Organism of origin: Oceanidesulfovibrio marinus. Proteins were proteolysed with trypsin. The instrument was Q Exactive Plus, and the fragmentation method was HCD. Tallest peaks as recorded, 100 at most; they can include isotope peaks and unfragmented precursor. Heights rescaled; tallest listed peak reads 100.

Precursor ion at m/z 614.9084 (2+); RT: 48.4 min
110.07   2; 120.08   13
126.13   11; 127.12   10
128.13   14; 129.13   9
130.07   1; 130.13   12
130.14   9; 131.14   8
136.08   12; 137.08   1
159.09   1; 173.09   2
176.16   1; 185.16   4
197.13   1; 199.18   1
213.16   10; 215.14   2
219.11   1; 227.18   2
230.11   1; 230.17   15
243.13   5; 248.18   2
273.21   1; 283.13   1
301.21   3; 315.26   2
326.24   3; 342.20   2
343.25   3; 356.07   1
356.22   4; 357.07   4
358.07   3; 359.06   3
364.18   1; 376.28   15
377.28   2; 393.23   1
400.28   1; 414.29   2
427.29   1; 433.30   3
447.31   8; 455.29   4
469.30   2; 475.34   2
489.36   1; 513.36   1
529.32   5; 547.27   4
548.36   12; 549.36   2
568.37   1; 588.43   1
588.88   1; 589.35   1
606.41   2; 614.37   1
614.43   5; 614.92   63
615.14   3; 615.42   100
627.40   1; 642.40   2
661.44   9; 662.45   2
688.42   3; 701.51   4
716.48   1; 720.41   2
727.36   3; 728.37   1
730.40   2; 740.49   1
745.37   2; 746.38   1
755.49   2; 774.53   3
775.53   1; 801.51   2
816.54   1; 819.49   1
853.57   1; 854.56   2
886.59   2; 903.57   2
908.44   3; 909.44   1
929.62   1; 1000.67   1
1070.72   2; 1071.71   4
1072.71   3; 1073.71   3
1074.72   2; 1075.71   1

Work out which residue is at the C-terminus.
Lysine [K].

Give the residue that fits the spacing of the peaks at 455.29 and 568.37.
A difference of 113.08 is observed; it matches leucine or isoleucine (L/I), residue mass 113.08.

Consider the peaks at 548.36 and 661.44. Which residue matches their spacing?
The residue matching the gap of 113.08 is leucine or isoleucine (L/I), residue mass 113.08.

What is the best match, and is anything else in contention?
  VLLEILTAK(tmt) [firm]

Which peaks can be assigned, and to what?
reporter ion 126.13; reporter ion 127.12; reporter ion 128.13; reporter ion 129.13; reporter ion 130.13; reporter ion 130.14; reporter ion 131.14; a2 185.16; b2 213.16; cleaved tag 230.17; b3 326.24; internal LLE 356.22; y1 376.28; y1 isotope 377.28; a4 427.29; y2 447.31; b4 455.29; internal LLEI 469.30; y3 548.36; y3 isotope 549.36; b5 568.37; y4 661.44; y4 isotope 662.45; y5 774.53; y5 isotope 775.53; y6 903.57

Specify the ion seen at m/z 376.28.
The signal at m/z 376.28 corresponds to y1, namely the last residue (K), charge 1+.

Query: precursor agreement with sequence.
Theoretical m/z = 614.9075, thus error = +1.4 ppm.

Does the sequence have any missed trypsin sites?
Count: 0.

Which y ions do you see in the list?
y1, y2, y3, y4, y5 and y6.